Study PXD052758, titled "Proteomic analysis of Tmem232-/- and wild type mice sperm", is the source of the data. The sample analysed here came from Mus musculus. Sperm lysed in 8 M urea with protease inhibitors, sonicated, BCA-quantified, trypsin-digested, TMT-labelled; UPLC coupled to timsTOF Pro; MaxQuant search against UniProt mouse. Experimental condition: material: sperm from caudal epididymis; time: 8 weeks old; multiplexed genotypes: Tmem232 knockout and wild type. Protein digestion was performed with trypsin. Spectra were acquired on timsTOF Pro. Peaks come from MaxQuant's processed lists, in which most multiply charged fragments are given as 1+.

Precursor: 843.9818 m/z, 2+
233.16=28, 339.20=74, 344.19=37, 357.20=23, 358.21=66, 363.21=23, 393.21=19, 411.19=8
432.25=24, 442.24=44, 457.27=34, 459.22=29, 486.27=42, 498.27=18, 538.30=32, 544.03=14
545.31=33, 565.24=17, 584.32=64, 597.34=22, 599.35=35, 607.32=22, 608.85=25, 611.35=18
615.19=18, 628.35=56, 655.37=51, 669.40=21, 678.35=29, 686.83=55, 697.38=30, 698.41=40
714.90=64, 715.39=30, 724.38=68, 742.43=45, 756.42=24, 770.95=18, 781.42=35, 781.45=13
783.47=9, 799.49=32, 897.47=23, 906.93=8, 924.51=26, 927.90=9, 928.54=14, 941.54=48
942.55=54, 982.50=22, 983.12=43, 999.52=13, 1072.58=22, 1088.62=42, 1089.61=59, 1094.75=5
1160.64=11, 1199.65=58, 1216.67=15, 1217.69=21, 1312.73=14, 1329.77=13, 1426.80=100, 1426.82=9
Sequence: FIPLQFVTLSVHSAK, probability 0.99
Mods: none
Elemental formula: C81H127N19O20
Error: -0.8 ppm
Intensity explained: 35%
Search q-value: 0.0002
Source protein: Golgi-associated RAB2 interactor protein 2 (Garin2, D3YV92)
Peak labels: 233.16 (a2), 339.20 (int PLQ), 358.21 (b3), 442.24 (y4), 599.35 (b5), 608.85 (y11^2+), 628.35 (y6), 924.51 (y9-17), 928.54 (b8-18), 941.54 (y9), 942.55 (y9 isotope), 1088.62 (y10), 1199.65 (y11-17), 1216.67 (y11), 1312.73 (y12-17), 1329.77 (y12), 1426.80 (y13)